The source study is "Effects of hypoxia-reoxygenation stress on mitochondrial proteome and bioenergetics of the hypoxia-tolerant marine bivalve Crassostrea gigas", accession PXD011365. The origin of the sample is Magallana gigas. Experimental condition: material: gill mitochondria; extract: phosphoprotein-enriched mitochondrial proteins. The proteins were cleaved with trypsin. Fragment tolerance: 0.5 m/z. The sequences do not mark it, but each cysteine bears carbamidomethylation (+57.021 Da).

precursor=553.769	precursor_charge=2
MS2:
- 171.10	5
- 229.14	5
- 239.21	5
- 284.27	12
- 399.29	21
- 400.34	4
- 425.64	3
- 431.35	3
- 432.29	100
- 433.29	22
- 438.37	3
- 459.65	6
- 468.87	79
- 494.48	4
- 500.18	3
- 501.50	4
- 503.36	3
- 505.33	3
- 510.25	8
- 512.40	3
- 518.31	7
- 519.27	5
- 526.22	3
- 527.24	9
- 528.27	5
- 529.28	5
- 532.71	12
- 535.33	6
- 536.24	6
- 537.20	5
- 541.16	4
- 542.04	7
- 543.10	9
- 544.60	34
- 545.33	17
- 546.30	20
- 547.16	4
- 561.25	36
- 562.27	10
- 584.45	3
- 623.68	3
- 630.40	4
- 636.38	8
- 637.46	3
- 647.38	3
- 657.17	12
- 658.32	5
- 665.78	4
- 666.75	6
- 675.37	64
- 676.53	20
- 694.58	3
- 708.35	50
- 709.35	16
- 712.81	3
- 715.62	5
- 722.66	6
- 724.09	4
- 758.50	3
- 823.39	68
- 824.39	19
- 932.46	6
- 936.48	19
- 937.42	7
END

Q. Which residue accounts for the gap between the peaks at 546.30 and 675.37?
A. The gap equals 129.07 and corresponds to glutamate (E), which has a residue mass of 129.04.

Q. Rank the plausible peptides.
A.
  GLLDFEPCR - 99%

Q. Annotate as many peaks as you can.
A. 171.10 b(2); 284.27 b(3); 399.29 b(4); 400.34 b(4) M+1; 432.29 y(3); 433.29 y(3) M+1; 468.87 y(7)^2+; 518.31 a(5); 544.60 parent-H2O^2+; 546.30 b(5); 547.16 b(5) M+1; 561.25 y(4); 562.27 y(4) M+1; 647.38 a(6); 675.37 b(6); 676.53 b(6) M+1; 708.35 y(5); 709.35 y(5) M+1; 823.39 y(6); 824.39 y(6) M+1; 932.46 b(8); 936.48 y(7); 937.42 y(7) M+1

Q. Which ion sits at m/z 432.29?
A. That's y(3) at m/z 432.29, in other words the last 3 residues (PCR), charge 1+.

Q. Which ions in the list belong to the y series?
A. y3, y4, y5, y6 and y7.